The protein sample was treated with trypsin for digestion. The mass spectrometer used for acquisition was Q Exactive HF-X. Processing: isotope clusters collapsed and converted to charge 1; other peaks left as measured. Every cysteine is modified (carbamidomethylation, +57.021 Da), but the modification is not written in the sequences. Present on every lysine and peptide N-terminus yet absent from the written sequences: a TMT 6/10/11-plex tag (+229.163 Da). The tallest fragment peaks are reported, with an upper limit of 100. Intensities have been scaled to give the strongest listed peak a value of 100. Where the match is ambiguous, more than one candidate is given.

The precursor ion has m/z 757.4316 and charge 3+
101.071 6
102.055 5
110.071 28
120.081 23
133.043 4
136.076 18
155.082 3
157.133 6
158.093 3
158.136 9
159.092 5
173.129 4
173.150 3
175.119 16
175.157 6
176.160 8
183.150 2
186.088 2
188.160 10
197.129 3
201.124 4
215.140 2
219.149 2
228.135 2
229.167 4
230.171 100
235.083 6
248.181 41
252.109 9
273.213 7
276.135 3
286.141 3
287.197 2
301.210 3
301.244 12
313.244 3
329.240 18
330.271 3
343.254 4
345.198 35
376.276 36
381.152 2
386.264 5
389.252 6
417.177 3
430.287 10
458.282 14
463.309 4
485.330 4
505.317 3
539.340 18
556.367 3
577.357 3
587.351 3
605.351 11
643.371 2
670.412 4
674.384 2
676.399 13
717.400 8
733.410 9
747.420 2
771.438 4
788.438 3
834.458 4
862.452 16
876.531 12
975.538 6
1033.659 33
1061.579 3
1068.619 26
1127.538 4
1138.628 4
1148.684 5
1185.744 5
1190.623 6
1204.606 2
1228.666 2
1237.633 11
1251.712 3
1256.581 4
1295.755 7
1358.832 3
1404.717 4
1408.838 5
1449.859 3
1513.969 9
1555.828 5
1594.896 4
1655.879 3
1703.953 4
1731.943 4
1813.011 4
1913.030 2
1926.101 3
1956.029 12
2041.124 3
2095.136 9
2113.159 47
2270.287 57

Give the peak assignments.
* 101.071 = immonium Q
* 102.055 = immonium E
* 110.071 = immonium H
* 120.081 = immonium F
* 136.076 = immonium Y
* 230.171 = cleaved tag
* 345.198 = b(1)
* 376.276 = y(1)
* 430.287 = a(2)
* 458.282 = b(2)
* 539.340 = y(2)
* 577.357 = a(3)
* 605.351 = b(3)
* 676.399 = y(3)
* 733.410 = b(4)
* 834.458 = a(5)
* 862.452 = b(5)
* 975.538 = b(6)
* 1033.659 = y(4)
* 1148.684 = y(5)
* 1237.633 = b(8)
* 1295.755 = y(6)
* 1408.838 = y(7)
* 1594.896 = b(9)
* 1703.953 = a(10)
* 1731.943 = b(10)
* 1813.011 = y(10)
* 1926.101 = y(11)
* 2270.287 = prec

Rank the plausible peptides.
DIFQEIFDKHYK
Match confidence: confident
Other possibilities: nothing close

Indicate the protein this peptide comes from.
Isocitrate dehydrogenase [NADP], mitochondrial (IDH2, P48735), residues 264 to 275.

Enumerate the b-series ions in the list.
b1, b2, b3, b4, b5, b6, b8, b9 and b10.